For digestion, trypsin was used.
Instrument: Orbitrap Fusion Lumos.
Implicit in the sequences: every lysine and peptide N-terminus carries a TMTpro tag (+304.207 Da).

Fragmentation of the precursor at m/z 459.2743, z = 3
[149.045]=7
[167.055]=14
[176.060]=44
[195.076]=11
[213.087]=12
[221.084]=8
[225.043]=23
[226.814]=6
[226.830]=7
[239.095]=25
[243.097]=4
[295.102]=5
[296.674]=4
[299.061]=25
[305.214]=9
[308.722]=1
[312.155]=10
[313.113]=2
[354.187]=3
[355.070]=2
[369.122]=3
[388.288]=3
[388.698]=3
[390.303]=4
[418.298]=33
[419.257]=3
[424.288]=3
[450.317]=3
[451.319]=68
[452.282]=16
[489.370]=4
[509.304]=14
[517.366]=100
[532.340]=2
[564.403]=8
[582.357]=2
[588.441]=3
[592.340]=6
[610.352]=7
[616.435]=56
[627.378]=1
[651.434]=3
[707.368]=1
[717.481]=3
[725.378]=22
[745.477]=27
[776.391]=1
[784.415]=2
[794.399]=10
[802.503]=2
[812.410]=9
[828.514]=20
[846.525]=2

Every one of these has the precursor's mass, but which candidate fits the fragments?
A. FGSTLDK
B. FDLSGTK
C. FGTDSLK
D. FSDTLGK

The answer is FGTDSLK, option C.

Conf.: 99%
Assignments: 305.214 is cleaved tag, 424.288 is a1, 451.319 is y1, 452.282 is b1, 509.304 is b2, 564.403 is y2, 582.357 is a3, 592.340 is b3-18, 610.352 is b3, 651.434 is y3, 707.368 is b4-18, 725.378 is b4, 784.415 is a5, 794.399 is b5-18, 812.410 is b5